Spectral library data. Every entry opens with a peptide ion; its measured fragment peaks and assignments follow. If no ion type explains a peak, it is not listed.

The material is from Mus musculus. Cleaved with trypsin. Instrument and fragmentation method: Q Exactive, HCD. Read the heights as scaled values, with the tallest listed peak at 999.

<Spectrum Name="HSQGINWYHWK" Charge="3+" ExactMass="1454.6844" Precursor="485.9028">
<mz_array>101.071 110.071 129.102 130.086 136.075 147.112 159.091 333.190 410.174 470.246 523.259 633.307 637.305</mz_array>
<intensity_array>136 999 512 239 478 306 364 109 259 129 98 108 100</intensity_array>
<assignment>"immonium Q" "immonium H" "y1-H2O" "y1-NH3" "immonium Y" "y1" "immonium W" "y2" "b4" "y3" "b5" "y4" "b6"</assignment>
</Spectrum>
Estimated confidence: secure